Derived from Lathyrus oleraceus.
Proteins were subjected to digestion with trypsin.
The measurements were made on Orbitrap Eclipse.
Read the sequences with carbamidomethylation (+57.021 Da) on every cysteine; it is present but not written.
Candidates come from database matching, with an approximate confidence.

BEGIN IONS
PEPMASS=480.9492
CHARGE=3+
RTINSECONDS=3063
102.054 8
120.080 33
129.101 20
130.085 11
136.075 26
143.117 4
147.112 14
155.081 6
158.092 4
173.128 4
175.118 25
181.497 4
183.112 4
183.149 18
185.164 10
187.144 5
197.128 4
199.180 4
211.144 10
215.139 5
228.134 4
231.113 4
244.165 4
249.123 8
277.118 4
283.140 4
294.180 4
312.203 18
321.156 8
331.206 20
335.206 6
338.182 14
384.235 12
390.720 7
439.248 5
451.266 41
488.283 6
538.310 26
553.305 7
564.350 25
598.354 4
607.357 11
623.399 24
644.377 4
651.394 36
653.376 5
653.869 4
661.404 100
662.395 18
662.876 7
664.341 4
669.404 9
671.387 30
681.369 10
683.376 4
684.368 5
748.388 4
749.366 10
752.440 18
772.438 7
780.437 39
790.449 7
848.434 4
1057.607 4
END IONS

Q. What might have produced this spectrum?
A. {"VQRPGIEPIIYR": 0.99}

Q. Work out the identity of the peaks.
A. 102.054 E immonium | 136.075 Y immonium | 155.081 internal-PG | 158.092 y1-17 | 175.118 y1 | 183.149 internal-PI-28 | 211.144 internal-PI | 228.134 b2 | 321.156 y2-17 | 331.206 y5(2+) | 338.182 y2 | 384.235 b3 | 390.720 b7(2+) | 439.248 b8(2+) | 451.266 y3 | 538.310 b5 | 564.350 y4 | 598.354 y10-18(2+) | 607.357 y10(2+) | 623.399 a6 | 644.377 y5-17 | 651.394 b6 | 661.404 y5 | 662.876 y11-17(2+) | 671.387 y11(2+) | 752.440 a7 | 772.438 y6-18 | 780.437 b7 | 790.449 y6 | 1057.607 y9

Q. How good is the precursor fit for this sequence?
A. Error +0.6 ppm vs. calculated m/z 480.9489.